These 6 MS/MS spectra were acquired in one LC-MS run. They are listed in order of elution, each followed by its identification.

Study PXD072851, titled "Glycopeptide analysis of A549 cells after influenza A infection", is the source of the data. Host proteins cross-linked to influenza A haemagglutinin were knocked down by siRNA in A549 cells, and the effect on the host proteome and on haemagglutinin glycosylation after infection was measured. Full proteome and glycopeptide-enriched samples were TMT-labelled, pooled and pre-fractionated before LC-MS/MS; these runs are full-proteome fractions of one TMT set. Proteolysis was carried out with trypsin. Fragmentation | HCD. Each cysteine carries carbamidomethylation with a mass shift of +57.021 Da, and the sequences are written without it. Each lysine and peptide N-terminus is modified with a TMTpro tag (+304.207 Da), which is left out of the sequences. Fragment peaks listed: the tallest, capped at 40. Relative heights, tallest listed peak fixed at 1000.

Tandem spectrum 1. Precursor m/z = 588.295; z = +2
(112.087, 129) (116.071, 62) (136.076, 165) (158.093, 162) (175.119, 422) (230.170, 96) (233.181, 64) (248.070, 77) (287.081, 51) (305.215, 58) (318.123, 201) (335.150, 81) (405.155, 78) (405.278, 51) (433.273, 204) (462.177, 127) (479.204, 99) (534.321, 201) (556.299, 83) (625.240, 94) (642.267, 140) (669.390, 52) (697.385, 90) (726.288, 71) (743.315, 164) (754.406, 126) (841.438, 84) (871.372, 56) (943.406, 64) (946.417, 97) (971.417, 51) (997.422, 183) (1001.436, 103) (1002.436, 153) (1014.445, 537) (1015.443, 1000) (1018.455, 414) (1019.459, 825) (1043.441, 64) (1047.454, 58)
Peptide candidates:
1. QTYGSCR [near certain, 99%]
Mods: only the fixed ones
Monoisotopic mass: 1174.5725 Da
Intensity explained: 41%
Fragment ions:
(112.087, 129) [R-17 immonium] (116.071, 62) [n/a] (136.076, 165) [Y immonium] (158.093, 162) [y1-17] (175.119, 422) [y1] (230.170, 96) [n/a] (233.181, 64) [n/a] (248.070, 77) [n/a] (287.081, 51) [n/a] (305.215, 58) [intact tag] (318.123, 201) [y2-17] (335.150, 81) [y2] (405.155, 78) [y3-17] (405.278, 51) [a1] (433.273, 204) [b1] (462.177, 127) [y4-17] (479.204, 99) [y4] (534.321, 201) [b2] (556.299, 83) [n/a] (625.240, 94) [y5-17] (642.267, 140) [y5] (669.390, 52) [a3] (697.385, 90) [b3] (726.288, 71) [y6-17] (743.315, 164) [y6] (754.406, 126) [b4] (841.438, 84) [b5] (871.372, 56) [n/a] (943.406, 64) [n/a] (946.417, 97) [n/a] (971.417, 51) [n/a] (997.422, 183) [n/a] (1001.436, 103) [n/a] (1002.436, 153) [n/a] (1014.445, 537) [n/a] (1015.443, 1000) [n/a] (1018.455, 414) [n/a] (1019.459, 825) [n/a] (1043.441, 64) [n/a] (1047.454, 58) [n/a]

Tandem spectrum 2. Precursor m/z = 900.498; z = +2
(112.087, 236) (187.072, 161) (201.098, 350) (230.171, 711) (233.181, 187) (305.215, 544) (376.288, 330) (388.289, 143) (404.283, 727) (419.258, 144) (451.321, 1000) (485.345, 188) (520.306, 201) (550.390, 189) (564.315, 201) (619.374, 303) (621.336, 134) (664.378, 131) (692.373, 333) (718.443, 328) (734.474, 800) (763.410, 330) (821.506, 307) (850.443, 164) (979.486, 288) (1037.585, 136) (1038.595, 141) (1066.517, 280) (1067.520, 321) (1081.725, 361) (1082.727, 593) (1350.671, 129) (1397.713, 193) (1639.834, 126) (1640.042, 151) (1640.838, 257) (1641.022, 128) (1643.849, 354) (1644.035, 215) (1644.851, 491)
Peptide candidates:
1. VCGAASESPSVK [near certain, 99%]
Mods: only the fixed ones
Monoisotopic mass: 1798.9744 Da
Intensity explained: 52%
Fragment ions:
(112.087, 236) [n/a] (187.072, 161) [n/a] (201.098, 350) [n/a] (230.171, 711) [n/a] (233.181, 187) [n/a] (305.215, 544) [intact tag] (376.288, 330) [a1] (388.289, 143) [n/a] (404.283, 727) [b1] (419.258, 144) [n/a] (451.321, 1000) [y1] (485.345, 188) [n/a] (520.306, 201) [n/a] (550.390, 189) [y2] (564.315, 201) [b2] (619.374, 303) [n/a] (621.336, 134) [b3] (664.378, 131) [a4] (692.373, 333) [b4] (718.443, 328) [n/a] (734.474, 800) [y4] (763.410, 330) [b5] (821.506, 307) [y5] (850.443, 164) [b6] (979.486, 288) [b7] (1037.585, 136) [y7] (1038.595, 141) [y7 isotope] (1066.517, 280) [b8] (1067.520, 321) [b8 isotope] (1081.725, 361) [n/a] (1082.727, 593) [n/a] (1350.671, 129) [n/a] (1397.713, 193) [n/a] (1639.834, 126) [n/a] (1640.042, 151) [n/a] (1640.838, 257) [n/a] (1641.022, 128) [n/a] (1643.849, 354) [n/a] (1644.035, 215) [n/a] (1644.851, 491) [n/a]

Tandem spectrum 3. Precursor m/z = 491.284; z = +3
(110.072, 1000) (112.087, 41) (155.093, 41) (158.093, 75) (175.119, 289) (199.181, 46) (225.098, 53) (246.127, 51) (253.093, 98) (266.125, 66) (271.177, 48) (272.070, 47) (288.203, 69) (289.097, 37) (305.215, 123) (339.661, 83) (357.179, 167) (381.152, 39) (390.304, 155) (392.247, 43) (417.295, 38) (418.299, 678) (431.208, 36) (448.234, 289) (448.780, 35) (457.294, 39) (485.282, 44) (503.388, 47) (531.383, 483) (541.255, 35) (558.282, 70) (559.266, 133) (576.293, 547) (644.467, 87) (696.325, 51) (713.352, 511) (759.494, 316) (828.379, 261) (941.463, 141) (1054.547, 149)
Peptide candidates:
1. LLLDHQCLR [near certain, 99%]
Mods: only the fixed ones
Monoisotopic mass: 1470.8302 Da
Intensity explained: 94%
Fragment ions:
(110.072, 1000) [H immonium] (112.087, 41) [R-17 immonium] (155.093, 41) [n/a] (158.093, 75) [y1-17] (175.119, 289) [y1] (199.181, 46) [n/a] (225.098, 53) [int DH-28] (246.127, 51) [n/a] (253.093, 98) [int DH] (266.125, 66) [int HQ] (271.177, 48) [y2-17] (272.070, 47) [n/a] (288.203, 69) [y2] (289.097, 37) [int QC] (305.215, 123) [intact tag] (339.661, 83) [n/a] (357.179, 167) [y5^2+] (381.152, 39) [int DHQ] (390.304, 155) [a1] (392.247, 43) [n/a] (417.295, 38) [n/a] (418.299, 678) [b1] (431.208, 36) [y3-17] (448.234, 289) [y3] (448.780, 35) [b5^2+] (457.294, 39) [n/a] (485.282, 44) [p-18^3+] (503.388, 47) [a2] (531.383, 483) [b2] (541.255, 35) [n/a] (558.282, 70) [y4-18] (559.266, 133) [y4-17] (576.293, 547) [y4] (644.467, 87) [b3] (696.325, 51) [y5-17] (713.352, 511) [y5] (759.494, 316) [b4] (828.379, 261) [y6] (941.463, 141) [y7] (1054.547, 149) [y8]

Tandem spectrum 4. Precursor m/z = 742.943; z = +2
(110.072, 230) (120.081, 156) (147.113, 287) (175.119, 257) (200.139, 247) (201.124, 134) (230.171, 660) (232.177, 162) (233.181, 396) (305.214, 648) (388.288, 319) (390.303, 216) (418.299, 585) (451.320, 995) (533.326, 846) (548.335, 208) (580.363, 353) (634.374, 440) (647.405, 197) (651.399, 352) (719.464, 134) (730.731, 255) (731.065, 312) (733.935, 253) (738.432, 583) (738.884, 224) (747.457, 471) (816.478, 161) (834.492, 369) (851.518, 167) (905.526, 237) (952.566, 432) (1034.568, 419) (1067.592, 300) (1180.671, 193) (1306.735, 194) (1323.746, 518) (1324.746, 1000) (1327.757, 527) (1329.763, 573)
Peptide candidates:
1. LDTLSAEK [near certain, 99%]
Mods: only the fixed ones
Monoisotopic mass: 1483.8743 Da
Intensity explained: 54%
Fragment ions:
(110.072, 230) [n/a] (120.081, 156) [n/a] (147.113, 287) [n/a] (175.119, 257) [n/a] (200.139, 247) [n/a] (201.124, 134) [int LS] (230.171, 660) [n/a] (232.177, 162) [n/a] (233.181, 396) [n/a] (305.214, 648) [intact tag] (388.288, 319) [n/a] (390.303, 216) [a1] (418.299, 585) [b1] (451.320, 995) [y1] (533.326, 846) [b2] (548.335, 208) [n/a] (580.363, 353) [y2] (634.374, 440) [b3] (647.405, 197) [n/a] (651.399, 352) [y3] (719.464, 134) [a4] (730.731, 255) [n/a] (731.065, 312) [n/a] (733.935, 253) [p-18^2+] (738.432, 583) [y4] (738.884, 224) [n/a] (747.457, 471) [b4] (816.478, 161) [b5-18] (834.492, 369) [b5] (851.518, 167) [y5] (905.526, 237) [b6] (952.566, 432) [y6] (1034.568, 419) [b7] (1067.592, 300) [y7] (1180.671, 193) [n/a] (1306.735, 194) [n/a] (1323.746, 518) [n/a] (1324.746, 1000) [n/a] (1327.757, 527) [n/a] (1329.763, 573) [n/a]

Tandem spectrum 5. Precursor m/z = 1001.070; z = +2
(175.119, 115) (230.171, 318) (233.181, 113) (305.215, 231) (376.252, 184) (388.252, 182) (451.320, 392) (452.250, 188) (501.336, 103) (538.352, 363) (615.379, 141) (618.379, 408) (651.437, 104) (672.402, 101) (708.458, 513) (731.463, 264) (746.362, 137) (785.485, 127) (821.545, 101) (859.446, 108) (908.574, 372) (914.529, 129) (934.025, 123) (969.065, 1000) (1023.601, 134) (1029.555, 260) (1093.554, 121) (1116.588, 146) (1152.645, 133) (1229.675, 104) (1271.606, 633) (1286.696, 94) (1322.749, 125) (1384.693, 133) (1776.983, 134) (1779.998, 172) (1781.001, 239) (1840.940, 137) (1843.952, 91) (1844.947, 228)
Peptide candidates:
1. M[Oxidation]LNGLEDSIGLSK [very likely, 90%]
Mods: oxidation on M1
Monoisotopic mass: 2000.1109 Da
Intensity explained: 57%
Fragment ions:
(175.119, 115) [n/a] (230.171, 318) [n/a] (233.181, 113) [n/a] (305.215, 231) [intact tag] (376.252, 184) [n/a] (388.252, 182) [n/a] (451.320, 392) [y1] (452.250, 188) [b1] (501.336, 103) [b2-64] (538.352, 363) [y2] (615.379, 141) [b3-64] (618.379, 408) [n/a] (651.437, 104) [y3] (672.402, 101) [b4-64] (708.458, 513) [y4] (731.463, 264) [n/a] (746.362, 137) [n/a] (785.485, 127) [b5-64] (821.545, 101) [y5] (859.446, 108) [n/a] (908.574, 372) [y6] (914.529, 129) [b6-64] (934.025, 123) [n/a] (969.065, 1000) [p-64^2+] (1023.601, 134) [y7] (1029.555, 260) [b7-64] (1093.554, 121) [b7] (1116.588, 146) [b8-64] (1152.645, 133) [y8] (1229.675, 104) [b9-64] (1271.606, 633) [n/a] (1286.696, 94) [b10-64] (1322.749, 125) [y10] (1384.693, 133) [n/a] (1776.983, 134) [n/a] (1779.998, 172) [n/a] (1781.001, 239) [n/a] (1840.940, 137) [n/a] (1843.952, 91) [n/a] (1844.947, 228) [n/a]

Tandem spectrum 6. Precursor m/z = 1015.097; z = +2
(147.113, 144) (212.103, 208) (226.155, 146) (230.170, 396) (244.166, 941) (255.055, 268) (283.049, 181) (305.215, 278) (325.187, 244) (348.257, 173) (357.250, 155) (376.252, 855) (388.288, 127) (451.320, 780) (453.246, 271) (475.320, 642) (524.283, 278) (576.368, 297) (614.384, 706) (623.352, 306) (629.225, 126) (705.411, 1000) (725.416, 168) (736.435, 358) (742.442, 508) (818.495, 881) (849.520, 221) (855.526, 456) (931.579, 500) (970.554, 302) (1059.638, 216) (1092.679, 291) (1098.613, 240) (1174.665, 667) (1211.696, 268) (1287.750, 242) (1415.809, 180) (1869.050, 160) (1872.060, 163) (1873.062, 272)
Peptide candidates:
1. AVTEILQDIQYK [near certain, 99%]
Mods: only the fixed ones
Monoisotopic mass: 2028.1752 Da
Intensity explained: 64%
Fragment ions:
(147.113, 144) [n/a] (212.103, 208) [n/a] (226.155, 146) [n/a] (230.170, 396) [n/a] (244.166, 941) [n/a] (255.055, 268) [n/a] (283.049, 181) [n/a] (305.215, 278) [intact tag] (325.187, 244) [n/a] (348.257, 173) [a1] (357.250, 155) [n/a] (376.252, 855) [b1] (388.288, 127) [n/a] (451.320, 780) [y1] (453.246, 271) [n/a] (475.320, 642) [b2] (524.283, 278) [n/a] (576.368, 297) [b3] (614.384, 706) [y2] (623.352, 306) [n/a] (629.225, 126) [n/a] (705.411, 1000) [b4] (725.416, 168) [y3-17] (736.435, 358) [n/a] (742.442, 508) [y3] (818.495, 881) [b5] (849.520, 221) [n/a] (855.526, 456) [y4] (931.579, 500) [b6] (970.554, 302) [y5] (1059.638, 216) [b7] (1092.679, 291) [n/a] (1098.613, 240) [y6] (1174.665, 667) [b8] (1211.696, 268) [y7] (1287.750, 242) [b9] (1415.809, 180) [b10] (1869.050, 160) [n/a] (1872.060, 163) [n/a] (1873.062, 272) [n/a]